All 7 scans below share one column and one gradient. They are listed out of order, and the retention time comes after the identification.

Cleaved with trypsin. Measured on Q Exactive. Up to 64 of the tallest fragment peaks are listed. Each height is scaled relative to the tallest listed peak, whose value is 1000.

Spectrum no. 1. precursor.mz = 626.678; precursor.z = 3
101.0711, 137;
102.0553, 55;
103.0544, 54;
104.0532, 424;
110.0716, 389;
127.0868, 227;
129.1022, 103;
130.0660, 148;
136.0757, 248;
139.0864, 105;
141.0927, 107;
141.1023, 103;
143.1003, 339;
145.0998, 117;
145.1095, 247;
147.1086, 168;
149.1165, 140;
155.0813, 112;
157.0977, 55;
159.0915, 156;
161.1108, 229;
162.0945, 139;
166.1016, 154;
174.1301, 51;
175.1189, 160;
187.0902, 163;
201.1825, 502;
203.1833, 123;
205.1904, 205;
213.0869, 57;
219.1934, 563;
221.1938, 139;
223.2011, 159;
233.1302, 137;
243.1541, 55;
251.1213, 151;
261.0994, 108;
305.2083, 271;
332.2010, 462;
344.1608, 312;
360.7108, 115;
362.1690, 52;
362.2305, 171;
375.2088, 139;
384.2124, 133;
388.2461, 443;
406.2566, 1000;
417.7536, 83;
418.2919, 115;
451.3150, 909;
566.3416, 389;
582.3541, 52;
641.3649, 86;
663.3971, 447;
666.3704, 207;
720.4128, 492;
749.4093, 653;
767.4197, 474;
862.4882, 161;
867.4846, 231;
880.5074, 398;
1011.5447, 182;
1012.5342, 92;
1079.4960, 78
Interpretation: [+304.2054]-TPYTIMFGPDK[+304.2054] 0.99
Assigned peaks: 104.0532 (M immonium); 127.0868 (internal GP-CO); 136.0757 (Y immonium); 155.0813 (internal GP); 213.0869 (internal PD); 305.2083 (tag ion); 332.2010 (y3++); 344.1608 (internal PYT-H2O); 360.7108 (y4++); 362.1690 (internal PYT); 406.2566 (b1); 451.3150 (y1); 566.3416 (y2); 663.3971 (y3); 666.3704 (b3); 720.4128 (y4); 749.4093 (b4-H2O); 767.4197 (b4); 862.4882 (b5-H2O); 867.4846 (y5); 880.5074 (b5); 1011.5447 (b6)
Retention time: 46.3 min

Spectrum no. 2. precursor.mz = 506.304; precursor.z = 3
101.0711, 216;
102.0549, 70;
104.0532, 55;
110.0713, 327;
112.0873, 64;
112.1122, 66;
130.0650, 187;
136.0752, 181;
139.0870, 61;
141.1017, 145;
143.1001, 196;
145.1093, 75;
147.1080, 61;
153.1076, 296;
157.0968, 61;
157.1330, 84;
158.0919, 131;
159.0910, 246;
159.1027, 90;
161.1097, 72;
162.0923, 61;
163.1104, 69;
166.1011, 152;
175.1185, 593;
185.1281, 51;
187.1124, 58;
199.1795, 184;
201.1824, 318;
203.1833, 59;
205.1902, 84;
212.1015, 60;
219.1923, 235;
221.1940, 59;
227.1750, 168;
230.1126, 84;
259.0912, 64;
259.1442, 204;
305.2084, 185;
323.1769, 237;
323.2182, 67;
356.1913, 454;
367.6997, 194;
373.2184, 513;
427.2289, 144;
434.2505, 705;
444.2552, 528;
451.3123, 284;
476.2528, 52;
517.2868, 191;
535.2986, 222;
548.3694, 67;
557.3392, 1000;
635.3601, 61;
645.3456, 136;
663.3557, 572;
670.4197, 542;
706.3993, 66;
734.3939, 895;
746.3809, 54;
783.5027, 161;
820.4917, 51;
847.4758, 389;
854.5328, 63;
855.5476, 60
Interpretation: [+304.2054]-ETQALILAPTR 0.99
Assigned peaks: 101.0711 (Q immonium); 102.0549 (E immonium); 112.0873 (R-NH3 immonium); 157.1330 (internal AL-CO); 158.0919 (y1-NH3); 175.1185 (y1); 185.1281 (internal AL); 187.1124 (y3++); 199.1795 (internal LI-CO); 212.1015 (internal TQ-H2O); 227.1750 (internal LI); 230.1126 (internal TQ); 305.2084 (tag ion); 356.1913 (y3-NH3); 373.2184 (y3); 427.2289 (y4-NH3); 434.2505 (b1); 444.2552 (y4); 517.2868 (b2-H2O); 535.2986 (b2); 557.3392 (y5); 635.3601 (a3); 645.3456 (b3-H2O); 663.3557 (b3); 670.4197 (y6); 706.3993 (a4); 734.3939 (b4); 783.5027 (y7); 847.4758 (b5); 854.5328 (y8)
Retention time: 28.6 min

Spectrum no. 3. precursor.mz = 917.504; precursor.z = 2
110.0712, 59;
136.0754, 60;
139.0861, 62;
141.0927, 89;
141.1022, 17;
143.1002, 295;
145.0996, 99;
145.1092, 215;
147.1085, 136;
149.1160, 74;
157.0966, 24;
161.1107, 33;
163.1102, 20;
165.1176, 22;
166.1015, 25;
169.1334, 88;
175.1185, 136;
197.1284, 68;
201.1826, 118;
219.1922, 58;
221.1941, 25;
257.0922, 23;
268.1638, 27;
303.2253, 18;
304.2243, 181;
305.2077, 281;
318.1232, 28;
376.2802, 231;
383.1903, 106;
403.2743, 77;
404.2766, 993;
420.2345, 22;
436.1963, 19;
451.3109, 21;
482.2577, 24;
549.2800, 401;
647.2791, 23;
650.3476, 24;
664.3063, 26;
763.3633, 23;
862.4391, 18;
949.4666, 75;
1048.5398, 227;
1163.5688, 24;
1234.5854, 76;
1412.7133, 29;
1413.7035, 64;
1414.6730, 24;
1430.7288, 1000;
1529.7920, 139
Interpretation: [+304.2054]-VPVADVSVVDLTC[+57.0215]R 0.99
Assigned peaks: 169.1334 (internal PV-CO); 175.1185 (y1); 197.1284 (internal PV); 268.1638 (internal PVA); 318.1232 (y2-NH3); 376.2802 (a1); 383.1903 (internal PVAD); 404.2766 (b1); 436.1963 (y3); 482.2577 (internal PVADV); 549.2800 (y4); 647.2791 (y5-NH3); 664.3063 (y5); 763.3633 (y6); 862.4391 (y7); 949.4666 (y8); 1048.5398 (y9); 1163.5688 (y10); 1412.7133 (y13-H2O); 1413.7035 (y13-NH3); 1430.7288 (y13)
Retention time: 46.9 min

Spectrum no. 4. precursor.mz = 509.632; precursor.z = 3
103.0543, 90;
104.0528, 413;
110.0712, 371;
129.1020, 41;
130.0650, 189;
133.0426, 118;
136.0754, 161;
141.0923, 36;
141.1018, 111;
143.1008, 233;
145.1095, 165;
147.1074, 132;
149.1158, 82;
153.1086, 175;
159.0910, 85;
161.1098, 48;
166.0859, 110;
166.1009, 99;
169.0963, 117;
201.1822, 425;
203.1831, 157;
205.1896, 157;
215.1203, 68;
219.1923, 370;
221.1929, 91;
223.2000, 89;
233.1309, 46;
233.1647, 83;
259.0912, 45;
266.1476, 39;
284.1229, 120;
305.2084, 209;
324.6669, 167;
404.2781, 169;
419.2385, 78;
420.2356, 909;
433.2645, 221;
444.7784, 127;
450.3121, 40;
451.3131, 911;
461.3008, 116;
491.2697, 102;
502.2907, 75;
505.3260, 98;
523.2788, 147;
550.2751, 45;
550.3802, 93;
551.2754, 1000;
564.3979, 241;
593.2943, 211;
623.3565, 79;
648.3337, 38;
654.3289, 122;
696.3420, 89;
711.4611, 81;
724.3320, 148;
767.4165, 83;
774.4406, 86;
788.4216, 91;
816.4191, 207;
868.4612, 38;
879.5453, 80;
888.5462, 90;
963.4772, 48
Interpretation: [+304.2054]-DMPPAFIK[+304.2054] 0.99
Assigned peaks: 104.0528 (M immonium); 266.1476 (internal PPA); 305.2084 (tag ion); 420.2356 (b1); 451.3131 (y1); 523.2788 (a2); 551.2754 (b2); 564.3979 (y2); 648.3337 (b3); 711.4611 (y3); 788.4216 (a5); 816.4191 (b5); 879.5453 (y5); 963.4772 (b6)
Retention time: 34.2 min

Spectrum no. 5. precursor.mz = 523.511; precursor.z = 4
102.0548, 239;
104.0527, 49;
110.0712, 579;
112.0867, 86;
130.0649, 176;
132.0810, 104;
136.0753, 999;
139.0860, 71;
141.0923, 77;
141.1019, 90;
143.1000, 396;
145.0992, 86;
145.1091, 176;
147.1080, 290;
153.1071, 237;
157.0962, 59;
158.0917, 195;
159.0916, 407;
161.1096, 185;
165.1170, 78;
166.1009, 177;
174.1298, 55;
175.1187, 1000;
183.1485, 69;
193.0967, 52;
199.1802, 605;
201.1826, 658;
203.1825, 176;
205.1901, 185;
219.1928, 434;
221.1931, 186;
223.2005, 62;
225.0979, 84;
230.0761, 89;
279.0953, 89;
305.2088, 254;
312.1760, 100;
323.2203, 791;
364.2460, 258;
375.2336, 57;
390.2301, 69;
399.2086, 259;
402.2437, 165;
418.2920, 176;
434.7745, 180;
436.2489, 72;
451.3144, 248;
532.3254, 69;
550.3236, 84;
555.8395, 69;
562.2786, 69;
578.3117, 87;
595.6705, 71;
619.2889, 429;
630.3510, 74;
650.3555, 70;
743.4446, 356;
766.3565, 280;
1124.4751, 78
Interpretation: [+304.2054]-LISWYDNEFGYSHR 0.99
Assigned peaks: 102.0548 (E immonium); 110.0712 (H immonium); 112.0867 (R-NH3 immonium); 136.0753 (Y immonium); 158.0917 (y1-NH3); 159.0916 (W immonium); 175.1187 (y1); 305.2088 (tag ion); 312.1760 (y2); 399.2086 (y3); 418.2920 (b1); 562.2786 (y4); 619.2889 (y5); 766.3565 (y6); 1124.4751 (y9)
Retention time: 33.6 min

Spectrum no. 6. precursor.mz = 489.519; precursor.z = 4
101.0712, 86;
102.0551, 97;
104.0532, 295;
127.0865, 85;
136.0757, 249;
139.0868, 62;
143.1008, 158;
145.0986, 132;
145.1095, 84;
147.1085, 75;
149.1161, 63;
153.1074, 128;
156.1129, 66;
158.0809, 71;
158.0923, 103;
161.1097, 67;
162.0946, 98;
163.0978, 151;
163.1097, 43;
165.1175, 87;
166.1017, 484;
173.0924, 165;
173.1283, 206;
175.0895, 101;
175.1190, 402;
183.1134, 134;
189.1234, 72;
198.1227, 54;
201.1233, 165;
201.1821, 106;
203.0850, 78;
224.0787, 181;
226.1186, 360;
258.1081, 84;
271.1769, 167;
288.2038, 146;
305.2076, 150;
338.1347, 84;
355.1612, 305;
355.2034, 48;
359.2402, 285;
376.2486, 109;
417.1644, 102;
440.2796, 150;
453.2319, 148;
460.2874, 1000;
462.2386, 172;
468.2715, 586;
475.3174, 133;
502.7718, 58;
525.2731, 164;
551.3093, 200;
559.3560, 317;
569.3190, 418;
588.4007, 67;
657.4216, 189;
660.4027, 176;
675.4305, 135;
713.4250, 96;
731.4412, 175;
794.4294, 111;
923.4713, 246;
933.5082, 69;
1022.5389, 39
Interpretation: [+304.2054]-YTPQEVAMATVTALR 0.99
Assigned peaks: 101.0712 (Q immonium); 102.0551 (E immonium); 104.0532 (M immonium); 136.0757 (Y immonium); 145.0986 (internal AT-CO); 158.0923 (y1-NH3); 173.0924 (internal AT); 173.1283 (internal TV-CO); 175.0895 (internal AM-CO); 175.1190 (y1); 183.1134 (internal TV-H2O); 198.1227 (internal PQ-CO); 201.1233 (internal TV); 203.0850 (internal AM); 226.1186 (internal PQ); 258.1081 (internal QE); 271.1769 (y2-NH3); 288.2038 (y2); 355.1612 (internal PQE); 359.2402 (y3); 440.2796 (a1); 460.2874 (y4); 468.2715 (b1); 551.3093 (b2-H2O); 559.3560 (y5); 569.3190 (b2); 660.4027 (y6); 713.4250 (y7-H2O); 731.4412 (y7); 794.4294 (b4); 923.4713 (b5); 933.5082 (y9); 1022.5389 (b6)
Retention time: 56.1 min

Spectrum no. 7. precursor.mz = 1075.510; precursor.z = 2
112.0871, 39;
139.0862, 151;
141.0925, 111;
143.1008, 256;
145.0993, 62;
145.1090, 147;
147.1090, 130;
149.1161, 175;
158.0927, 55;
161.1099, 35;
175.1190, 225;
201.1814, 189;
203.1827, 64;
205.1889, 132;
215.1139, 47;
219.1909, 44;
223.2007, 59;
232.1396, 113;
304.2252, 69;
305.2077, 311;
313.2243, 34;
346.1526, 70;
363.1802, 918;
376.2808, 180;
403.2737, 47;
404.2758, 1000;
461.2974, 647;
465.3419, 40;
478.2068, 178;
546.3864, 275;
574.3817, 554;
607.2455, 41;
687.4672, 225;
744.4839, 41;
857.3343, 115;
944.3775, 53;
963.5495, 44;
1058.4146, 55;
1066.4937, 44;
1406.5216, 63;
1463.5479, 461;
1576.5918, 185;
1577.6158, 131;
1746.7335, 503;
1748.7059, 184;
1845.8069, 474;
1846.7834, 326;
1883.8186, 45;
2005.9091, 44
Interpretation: [+304.2054]-VGLIGSC[+57.0215]TNSSYEDMGR 0.99
Assigned peaks: 112.0871 (R-NH3 immonium); 158.0927 (y1-NH3); 175.1190 (y1); 215.1139 (y2-NH3); 232.1396 (y2); 346.1526 (y3-NH3); 363.1802 (y3); 376.2808 (a1); 404.2758 (b1); 461.2974 (b2); 478.2068 (y4); 546.3864 (a3); 574.3817 (b3); 607.2455 (y5); 687.4672 (b4); 744.4839 (b5); 857.3343 (y7); 944.3775 (y8); 1058.4146 (y9); 1066.4937 (prec-H2O++); 1406.5216 (y12); 1463.5479 (y13); 1746.7335 (y16)
Retention time: 37.4 min